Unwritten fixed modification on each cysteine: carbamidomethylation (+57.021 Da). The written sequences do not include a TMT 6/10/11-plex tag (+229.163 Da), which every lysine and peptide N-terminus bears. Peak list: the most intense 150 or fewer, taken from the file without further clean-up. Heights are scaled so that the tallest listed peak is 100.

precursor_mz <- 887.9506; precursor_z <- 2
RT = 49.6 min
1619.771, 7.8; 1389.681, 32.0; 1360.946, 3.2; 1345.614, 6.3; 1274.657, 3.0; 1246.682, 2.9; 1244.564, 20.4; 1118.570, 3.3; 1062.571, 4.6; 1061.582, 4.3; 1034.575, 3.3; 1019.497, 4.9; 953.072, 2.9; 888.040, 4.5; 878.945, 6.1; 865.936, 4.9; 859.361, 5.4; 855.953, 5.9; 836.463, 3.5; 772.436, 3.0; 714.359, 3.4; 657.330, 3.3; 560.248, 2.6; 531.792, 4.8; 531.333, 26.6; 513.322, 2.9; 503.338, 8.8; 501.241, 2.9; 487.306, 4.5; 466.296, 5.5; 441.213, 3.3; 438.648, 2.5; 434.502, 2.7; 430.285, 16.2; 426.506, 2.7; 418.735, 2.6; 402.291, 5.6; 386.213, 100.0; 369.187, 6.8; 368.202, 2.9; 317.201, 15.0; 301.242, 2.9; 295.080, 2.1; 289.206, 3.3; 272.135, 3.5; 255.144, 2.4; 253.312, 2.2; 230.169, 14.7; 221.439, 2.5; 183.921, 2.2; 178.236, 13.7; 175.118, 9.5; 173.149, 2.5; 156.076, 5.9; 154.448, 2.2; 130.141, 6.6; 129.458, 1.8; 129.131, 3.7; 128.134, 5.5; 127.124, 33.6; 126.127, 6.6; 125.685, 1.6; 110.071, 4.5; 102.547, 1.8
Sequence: SLTPGSSCVGVDPNR, probability 0.99
Molecular formula: C70[13C]4H124N21[15N]O26S | Calculated mass: 1773.8882 Da | Bonds covered: 9 of 14 | Protein's organism: Felis catus | Neutral mass: 1773.887 Da
Annotation: 386.213 y3, 127.124 reporter ion, 1389.681 b12, 531.333 b3, 1244.564 y12, 430.285 b2, 317.201 b1, 230.169 intact tag, 175.118 y1, 503.338 a3, 369.187 y3-NH3, 130.141 reporter ion, 126.127 reporter ion, 1345.614 y13, 878.945 parent-H2O++, 402.291 a2, 128.134 reporter ion, 1019.497 b8, 129.131 reporter ion, 272.135 y2-NH3, 1118.570 b9, 657.330 y6, 289.206 a1, 1274.657 b11, 772.436 b6, 368.202 y3-H2O, 501.241 y4, 513.322 b3-H2O

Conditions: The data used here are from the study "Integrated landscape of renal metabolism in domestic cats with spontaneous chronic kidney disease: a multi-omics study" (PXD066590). Species of origin: Felis catus. Digestion of the proteins employed trypsin. Instrument | Orbitrap Fusion Lumos.